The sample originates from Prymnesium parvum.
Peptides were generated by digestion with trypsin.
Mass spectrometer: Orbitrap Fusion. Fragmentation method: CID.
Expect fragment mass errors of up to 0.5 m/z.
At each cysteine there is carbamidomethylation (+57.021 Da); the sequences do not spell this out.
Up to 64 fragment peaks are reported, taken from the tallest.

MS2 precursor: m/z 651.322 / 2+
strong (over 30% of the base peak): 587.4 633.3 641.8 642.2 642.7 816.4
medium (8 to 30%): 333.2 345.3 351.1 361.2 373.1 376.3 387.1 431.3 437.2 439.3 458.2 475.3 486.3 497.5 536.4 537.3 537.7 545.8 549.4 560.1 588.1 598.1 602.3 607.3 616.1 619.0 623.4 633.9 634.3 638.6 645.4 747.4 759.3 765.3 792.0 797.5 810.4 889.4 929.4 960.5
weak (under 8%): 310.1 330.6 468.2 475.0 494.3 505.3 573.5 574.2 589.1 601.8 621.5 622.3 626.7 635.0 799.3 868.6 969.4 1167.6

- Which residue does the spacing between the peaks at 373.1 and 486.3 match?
  The gap comes to 113.2. The residue that fits is leucine or isoleucine (L/I), residue mass 113.1.

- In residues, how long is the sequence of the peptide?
  13 residues.

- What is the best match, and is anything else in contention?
  VSGELGNGINGER
Match confidence: firm, 99%

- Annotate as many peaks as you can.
  345.3 → a4
361.2 → y3
373.1 → b4
458.2 → y4-NH3 or a5
468.2 → b5-H2O
475.3 → y4
486.3 → b5
588.1 → y5
601.8 → y12(2+)
642.2 → p-H2O(2+)
645.4 → y6
759.3 → y7
810.4 → b9-NH3
816.4 → y8
929.4 → y9

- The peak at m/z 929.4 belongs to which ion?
  That peak, m/z 929.4, is y9: the last 9 residues (LGNGINGER), charge 1+.

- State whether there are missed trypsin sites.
  Missed sites: 0.